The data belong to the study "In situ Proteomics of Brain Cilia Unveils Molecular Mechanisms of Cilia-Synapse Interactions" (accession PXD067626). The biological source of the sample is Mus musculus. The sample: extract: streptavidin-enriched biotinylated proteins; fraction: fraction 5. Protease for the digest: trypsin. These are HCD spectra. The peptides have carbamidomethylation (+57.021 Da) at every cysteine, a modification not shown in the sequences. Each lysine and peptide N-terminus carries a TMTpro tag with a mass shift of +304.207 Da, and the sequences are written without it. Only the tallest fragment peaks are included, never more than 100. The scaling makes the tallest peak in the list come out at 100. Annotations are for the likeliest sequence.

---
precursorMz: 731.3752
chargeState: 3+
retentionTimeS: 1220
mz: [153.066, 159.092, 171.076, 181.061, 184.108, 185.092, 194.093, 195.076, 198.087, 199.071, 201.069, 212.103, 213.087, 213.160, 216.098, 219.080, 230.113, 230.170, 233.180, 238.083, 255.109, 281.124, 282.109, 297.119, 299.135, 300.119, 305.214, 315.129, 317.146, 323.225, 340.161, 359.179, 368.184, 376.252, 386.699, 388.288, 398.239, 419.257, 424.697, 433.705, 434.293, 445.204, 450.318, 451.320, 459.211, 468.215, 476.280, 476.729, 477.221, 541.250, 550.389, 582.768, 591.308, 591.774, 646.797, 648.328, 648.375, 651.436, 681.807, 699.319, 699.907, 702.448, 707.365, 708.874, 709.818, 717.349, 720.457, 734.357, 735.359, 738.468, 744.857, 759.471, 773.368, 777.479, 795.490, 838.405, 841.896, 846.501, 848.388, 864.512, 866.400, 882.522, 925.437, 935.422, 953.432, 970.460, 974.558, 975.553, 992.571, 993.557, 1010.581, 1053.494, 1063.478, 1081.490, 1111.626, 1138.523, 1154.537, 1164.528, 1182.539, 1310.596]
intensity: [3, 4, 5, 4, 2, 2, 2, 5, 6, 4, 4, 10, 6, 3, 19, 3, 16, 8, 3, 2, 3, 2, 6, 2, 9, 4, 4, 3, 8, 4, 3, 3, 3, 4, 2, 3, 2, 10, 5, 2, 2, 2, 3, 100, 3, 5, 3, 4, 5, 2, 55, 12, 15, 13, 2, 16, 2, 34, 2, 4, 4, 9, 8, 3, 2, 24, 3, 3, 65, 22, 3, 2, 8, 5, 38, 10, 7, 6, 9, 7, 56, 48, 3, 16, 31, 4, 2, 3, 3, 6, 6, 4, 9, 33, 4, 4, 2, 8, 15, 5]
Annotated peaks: 451.320 y1 +K, 550.389 y2 +V, 651.436 y3 +T, 738.468 y4 +S, 795.490 y5 +G, 882.522 y6 +S, 1010.581 y7 +Q, 1111.626 y8 +T, 419.257 b1 +N, 476.280 b2 +G, 591.308 b3 +D, 648.328 b4 +G, 735.359 b5 +S, 866.400 b6 +M, 953.432 b7 +S, 1081.490 b8 +Q, 1182.539 b9 +T, 1310.596 b10 +Q, 434.293 y1-NH3, 720.457 y4-H2O, 777.479 y5-H2O, 864.512 y6-H2O, 992.571 y7-H2O, 993.557 y7-NH3, 717.349 b5-H2O, 848.388 b6-H2O, 935.422 b7-H2O, 1063.478 b8-H2O, 1164.528 b9-H2O, 707.365 a5, 838.405 a6, 925.437 a7, 1053.494 a8, 1154.537 a9, 198.087 internal-SQ-H2O, 201.069 internal-SM-H2O, 212.103 internal-QT-H2O, 216.098 internal-SQ, 219.080 internal-SM, 230.113 internal-QT, 299.135 internal-SQT-H2O, 317.146 internal-SQT, 445.204 internal-SQTQ, 305.214 intact tag
Peptide: NGDGSMSQTQSGSTVK
Est. probability: 99%
Modified residues: only the fixed ones; Mass error: +0.1 ppm; Intensity explained: 77%; Protein: Protease 1 (P15636); Location: 296-311; Organism: Achromobacter lyticus